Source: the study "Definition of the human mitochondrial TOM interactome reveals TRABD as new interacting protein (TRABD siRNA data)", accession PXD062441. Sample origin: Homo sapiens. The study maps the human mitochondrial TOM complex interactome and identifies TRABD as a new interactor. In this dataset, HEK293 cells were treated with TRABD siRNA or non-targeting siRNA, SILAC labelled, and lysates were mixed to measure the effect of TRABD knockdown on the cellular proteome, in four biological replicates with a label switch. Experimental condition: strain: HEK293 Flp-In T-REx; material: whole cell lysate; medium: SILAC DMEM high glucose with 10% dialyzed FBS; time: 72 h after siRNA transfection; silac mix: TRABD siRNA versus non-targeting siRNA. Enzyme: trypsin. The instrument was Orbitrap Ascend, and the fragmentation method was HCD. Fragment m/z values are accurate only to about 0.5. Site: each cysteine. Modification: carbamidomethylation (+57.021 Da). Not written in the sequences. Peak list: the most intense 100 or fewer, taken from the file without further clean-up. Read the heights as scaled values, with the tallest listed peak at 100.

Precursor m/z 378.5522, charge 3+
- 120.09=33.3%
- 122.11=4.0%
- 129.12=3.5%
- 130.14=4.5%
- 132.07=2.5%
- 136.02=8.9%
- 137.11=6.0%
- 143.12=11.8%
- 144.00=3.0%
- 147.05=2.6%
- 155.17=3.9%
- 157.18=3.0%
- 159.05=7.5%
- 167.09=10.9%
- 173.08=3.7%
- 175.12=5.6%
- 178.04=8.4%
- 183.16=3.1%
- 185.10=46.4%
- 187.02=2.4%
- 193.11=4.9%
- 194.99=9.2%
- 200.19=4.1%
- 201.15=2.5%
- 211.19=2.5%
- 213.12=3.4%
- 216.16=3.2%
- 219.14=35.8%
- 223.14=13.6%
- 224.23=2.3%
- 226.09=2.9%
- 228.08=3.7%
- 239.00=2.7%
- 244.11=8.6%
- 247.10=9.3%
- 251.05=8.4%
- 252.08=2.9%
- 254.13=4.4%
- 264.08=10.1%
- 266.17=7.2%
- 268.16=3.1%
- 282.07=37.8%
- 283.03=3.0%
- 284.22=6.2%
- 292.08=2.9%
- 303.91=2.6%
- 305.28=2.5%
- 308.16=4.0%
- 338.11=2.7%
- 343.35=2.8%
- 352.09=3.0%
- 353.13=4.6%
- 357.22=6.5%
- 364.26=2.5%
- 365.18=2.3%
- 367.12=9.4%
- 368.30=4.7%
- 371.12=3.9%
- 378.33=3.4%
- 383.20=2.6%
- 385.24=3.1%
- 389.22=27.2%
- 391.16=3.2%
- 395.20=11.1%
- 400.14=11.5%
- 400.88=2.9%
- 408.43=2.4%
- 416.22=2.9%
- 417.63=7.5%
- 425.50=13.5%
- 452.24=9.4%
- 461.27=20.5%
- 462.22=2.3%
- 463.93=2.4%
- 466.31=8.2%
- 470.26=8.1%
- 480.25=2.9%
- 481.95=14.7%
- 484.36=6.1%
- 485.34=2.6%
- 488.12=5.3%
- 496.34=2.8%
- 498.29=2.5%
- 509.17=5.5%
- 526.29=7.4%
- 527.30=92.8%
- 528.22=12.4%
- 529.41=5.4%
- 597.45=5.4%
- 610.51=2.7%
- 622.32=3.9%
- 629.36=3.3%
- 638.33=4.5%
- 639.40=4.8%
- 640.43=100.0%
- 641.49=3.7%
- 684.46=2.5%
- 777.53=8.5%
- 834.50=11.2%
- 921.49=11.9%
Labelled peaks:
185.10	y1
284.22	y2
470.26	y3
527.30	y4
264.08	y4++
640.43	y5
777.53	y6
389.22	y6++
834.50	y7
921.49	y8
461.27	y8++
213.12	b2
357.22	b4
167.09	y1-H2O
452.24	y3-H2O or y8-H2O++
466.31	b9-H2O++ or a5
159.05	immonium W
528.22	y4 13C
641.49	y5 13C
Candidate: VISGHLGWVR(+10) - 0.99
PTMs: a heavy SILAC label on R10; Chemical formula: C46[13C]6H82N12[15N]4O12; Error: -2.9 ppm; Explained intensity: 46%; Source protein: Pleiotropic regulator 1 (PLRG1, O43660); Location: 199-208; Taxon: Homo sapiens; Order taken from the database: V1-I2